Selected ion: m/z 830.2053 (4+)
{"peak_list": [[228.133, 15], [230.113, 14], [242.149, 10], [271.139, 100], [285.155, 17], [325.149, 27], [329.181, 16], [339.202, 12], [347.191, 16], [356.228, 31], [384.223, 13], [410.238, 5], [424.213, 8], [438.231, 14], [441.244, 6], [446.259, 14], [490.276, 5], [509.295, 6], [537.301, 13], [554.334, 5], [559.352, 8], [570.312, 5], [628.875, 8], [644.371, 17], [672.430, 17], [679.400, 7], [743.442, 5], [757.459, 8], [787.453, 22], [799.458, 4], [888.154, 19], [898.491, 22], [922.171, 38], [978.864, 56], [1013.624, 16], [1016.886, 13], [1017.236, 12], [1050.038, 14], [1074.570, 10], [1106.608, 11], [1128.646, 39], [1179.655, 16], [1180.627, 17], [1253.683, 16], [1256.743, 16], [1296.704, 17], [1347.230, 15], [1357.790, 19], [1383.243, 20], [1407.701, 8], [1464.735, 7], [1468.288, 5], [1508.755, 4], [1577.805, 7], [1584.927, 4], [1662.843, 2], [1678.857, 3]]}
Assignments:
- y3 +EAK, 347.191
- y4 +V, 446.259
- y5 +L, 559.352
- y6 +L, 672.430
- y7 +D, 787.453
- y9 +LL, 1013.624
- y10 +D, 1128.646
- y11 +K, 1256.743
- y11²⁺, 628.875
- y12 +T, 1357.790
- y12²⁺, 679.400
- y14 +NI, 1584.927
- y20²⁺, 1179.655
- y22²⁺ +SF, 1296.704
- y23²⁺ +T, 1347.230
- y23³⁺, 898.491
- y24³⁺ +A, 922.171
- y26³⁺ +GL, 978.864
- b3 +VGN, 271.139
- b4 +L, 384.223
- b5 +G, 441.244
- b6 +L, 554.334
- y3-H2O, 329.181
- b5-NH3, 424.213
- b6-NH3, 537.301
- a4, 356.228
- parent³⁺, 1106.608
- internal NL, 228.133
- internal GLA, 242.149
- internal GNL, 285.155
Top candidate: VGNLGLATSFFNERNINITKDLLDLLVEAK 0.50 or VGNLGLATSFFNERNLNITKDLLDLLVEAK 0.50
Neutral mass: 3316.792 Da

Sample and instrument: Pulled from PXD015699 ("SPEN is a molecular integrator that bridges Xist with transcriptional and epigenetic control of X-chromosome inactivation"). Species: Mus musculus. Conditions of this sample: material: nuclear extract; extract: GFP-trap immunoprecipitate. The digest was prepared with trypsin. The peptide ions were fragmented by HCD; the mass spectrometer was Q Exactive HF-X.